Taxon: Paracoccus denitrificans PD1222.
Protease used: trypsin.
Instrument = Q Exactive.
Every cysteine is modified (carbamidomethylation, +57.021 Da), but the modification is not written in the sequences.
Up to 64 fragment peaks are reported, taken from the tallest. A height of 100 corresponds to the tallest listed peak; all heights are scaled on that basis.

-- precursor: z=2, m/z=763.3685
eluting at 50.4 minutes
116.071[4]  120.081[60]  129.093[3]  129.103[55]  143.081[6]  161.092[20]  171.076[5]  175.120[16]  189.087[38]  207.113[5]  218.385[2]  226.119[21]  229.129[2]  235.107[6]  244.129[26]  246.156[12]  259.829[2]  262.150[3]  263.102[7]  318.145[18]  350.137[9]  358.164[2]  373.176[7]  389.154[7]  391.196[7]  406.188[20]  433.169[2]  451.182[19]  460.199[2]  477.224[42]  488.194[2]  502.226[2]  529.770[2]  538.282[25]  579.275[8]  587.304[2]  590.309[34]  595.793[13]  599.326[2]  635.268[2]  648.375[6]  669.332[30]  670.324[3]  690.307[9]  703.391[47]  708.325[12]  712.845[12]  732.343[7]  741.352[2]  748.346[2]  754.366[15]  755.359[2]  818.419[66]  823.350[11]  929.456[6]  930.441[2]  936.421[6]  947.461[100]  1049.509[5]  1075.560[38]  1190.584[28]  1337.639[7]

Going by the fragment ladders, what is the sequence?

The precursor ion at m/z 763.3685 carries charge 2+, so its neutral mass is 1524.722 Da.

y series, read from the C-terminus, starting from water plus a proton (19.018):
y1 175.120: +156.102 = R
y2 246.156: +71.036 = A
y3 406.188: +160.032 = C(+57.02)
y4 477.224: +71.036 = A
y5 590.309: +113.085 = L/I
y6 703.391: +113.082 = L/I
y7 818.419: +115.028 = D
y8 947.461: +129.042 = E
y9 1075.560: +128.099 = K
y10 1190.584: +115.024 = D
y11 1337.639: +147.055 = F
Last y ion to MH+: 188.09 = a gap (could be S + T, in either order)

The b series goes from the N-terminus, and its starting value is a proton (1.007):
b2 189.087: +188.080 = a gap (could be G + M, or S + T, in either order)
b4 451.182: +262.095 = a gap (could be D + F, or M + M, in either order)
b5 579.275: +128.093 = K
b6 708.325: +129.050 = E
b7 823.350: +115.025 = D
b8 936.421: +113.071 = L/I
b9 1049.509: +113.088 = L/I

Together the steps give <188.080>FDKEDLLACAR, with each open stretch written as its mass. L = Leu or Ile.

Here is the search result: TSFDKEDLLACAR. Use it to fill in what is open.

TS accounts for the 188.080 gap (calc. 188.080).
Peptide mass: 1524.724 Da (calculated).

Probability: 99%
Assigned peaks:
Imm-F: 120.081
a2: 161.092
b2-H2O: 171.076
y1: 175.120
b2: 189.087
int. SF-CO: 207.113
y2-NH3: 229.129
int. SF: 235.107
int. DK: 244.129
y2: 246.156
int. FD: 263.102
b3-H2O: 318.145
int. SFD: 350.137
int. EDL: 358.164
int. FDK: 391.196
y3: 406.188
b4-H2O: 433.169
b4: 451.182
y4-NH3: 460.199
y4: 477.224
y9-NH3^2: 529.770
y9^2: 538.282
b5: 579.275
y5: 590.309
y10^2: 595.793
y11^2: 669.332
b6-H2O: 690.307
y6: 703.391
b6: 708.325
y12^2: 712.845
precursor-H2O^2: 754.366
y7: 818.419
b7: 823.350
y8-H2O: 929.456
y8-NH3: 930.441
b8: 936.421
y8: 947.461
b9: 1049.509
y9: 1075.560
y10: 1190.584
y11: 1337.639